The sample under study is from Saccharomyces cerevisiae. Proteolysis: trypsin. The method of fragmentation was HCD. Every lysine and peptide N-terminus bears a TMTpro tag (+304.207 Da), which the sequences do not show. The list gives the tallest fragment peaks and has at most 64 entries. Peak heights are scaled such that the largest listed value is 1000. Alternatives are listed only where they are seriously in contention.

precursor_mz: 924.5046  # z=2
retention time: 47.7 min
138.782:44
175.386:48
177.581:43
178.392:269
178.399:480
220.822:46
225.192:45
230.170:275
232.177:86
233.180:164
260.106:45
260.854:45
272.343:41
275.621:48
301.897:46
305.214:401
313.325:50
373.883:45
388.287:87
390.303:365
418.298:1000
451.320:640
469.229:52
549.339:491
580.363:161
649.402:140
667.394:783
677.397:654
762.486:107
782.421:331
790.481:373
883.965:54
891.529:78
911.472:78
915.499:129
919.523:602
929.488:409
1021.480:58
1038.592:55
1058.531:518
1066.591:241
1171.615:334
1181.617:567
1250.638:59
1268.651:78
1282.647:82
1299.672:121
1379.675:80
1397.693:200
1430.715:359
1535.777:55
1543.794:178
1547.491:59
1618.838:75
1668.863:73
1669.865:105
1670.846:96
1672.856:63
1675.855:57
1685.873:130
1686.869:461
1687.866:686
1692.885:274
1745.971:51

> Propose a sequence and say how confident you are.
IMQLEFDSEK
Conf.: 99%
Lower-ranked matches: none close

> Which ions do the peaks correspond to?
internal MQ 260.106, tag ion 305.214, a1 390.303, b1 418.298, y1 451.320, b2 549.339, y2 580.363, a3 649.402, y3 667.394, b3 677.397, a4 762.486, y4 782.421, b4 790.481, a5 891.529, y5-H2O 911.472, prec-H2O++ 915.499, b5 919.523, y5 929.488, a6 1038.592, y6 1058.531, b6 1066.591, y7 1171.615, b7 1181.617, b8-H2O 1250.638, b8 1268.651, y8-NH3 1282.647, y8 1299.672, b9-H2O 1379.675, b9 1397.693, y9 1430.715

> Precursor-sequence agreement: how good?
theoretical_mz=924.5071; error=-2.7 ppm.

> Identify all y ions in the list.
y1, y2, y3, y4, y5, y6, y7, y8 and y9.